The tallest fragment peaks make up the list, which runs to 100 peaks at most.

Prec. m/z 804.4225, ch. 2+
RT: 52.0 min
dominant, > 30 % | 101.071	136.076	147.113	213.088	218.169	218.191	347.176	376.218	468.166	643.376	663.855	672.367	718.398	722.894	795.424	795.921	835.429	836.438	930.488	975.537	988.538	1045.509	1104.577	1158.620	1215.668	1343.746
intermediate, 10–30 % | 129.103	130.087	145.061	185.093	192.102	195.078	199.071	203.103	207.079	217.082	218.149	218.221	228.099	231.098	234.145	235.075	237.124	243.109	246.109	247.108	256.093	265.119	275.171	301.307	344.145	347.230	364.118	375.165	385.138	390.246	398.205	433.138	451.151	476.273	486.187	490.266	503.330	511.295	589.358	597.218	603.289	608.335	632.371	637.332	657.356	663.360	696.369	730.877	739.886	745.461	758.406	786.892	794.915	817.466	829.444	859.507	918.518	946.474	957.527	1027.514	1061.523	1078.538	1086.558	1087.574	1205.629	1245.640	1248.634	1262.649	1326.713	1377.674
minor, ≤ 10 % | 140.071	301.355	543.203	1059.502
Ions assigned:
147.113 y1 +K
390.246 y3 +SR
503.330 y4 +L
632.371 y5 +E
745.461 y6 +L
859.507 y7 +N
988.538 y8 +E
1215.668 y11 +GGL
608.335 y11^2+
1343.746 y12 +Q
672.367 y12^2+
722.894 y13^2+ +T
265.119 b2 +YT
129.103 y1-H2O
130.087 y1-NH3
1326.713 y12-NH3
663.360 y12-H2O^2+
663.855 y12-NH3^2+
247.108 b2-H2O
375.165 b3-H2O
603.289 b6-NH3
237.124 a2
795.424 prec-H2O^2+
795.921 prec-NH3^2+
243.109 int. QGG
101.071 Imm-Q
136.076 Imm-Y
Peptide candidates: {"YTQGGLENLELSRK": "99%"}
Formula: C69H114N20O24 | Theoretical neutral mass: 1606.8315 Da | Explained intensity: 33% | Bond coverage: 10 of 13 | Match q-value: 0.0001 | Observed mass: 1606.830 Da | Residues whose order the peaks leave open: G4-L6, S12-R13
Likely co-fragmented peptide: ETDGTEGTVEIETVK, 2+, precursor 804.39. Ions: b2 231.098, y3 347.230, y4 476.273, y5 589.358, y6 718.398, y7 817.466, y8 918.518, y9 975.537, y10 1104.577, y11 1205.629, y12 1262.649, y13 1377.674

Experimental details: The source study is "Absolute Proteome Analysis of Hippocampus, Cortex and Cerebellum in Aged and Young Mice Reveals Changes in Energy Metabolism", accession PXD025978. This sample is of Mus musculus origin. Recorded for this sample: strain: C57BL/10J; extract: SDS lysate, MED FASP LysC and trypsin digest. Proteolytic enzyme: trypsin. Spectra were acquired by HCD fragmentation; the instrument was Q Exactive HF.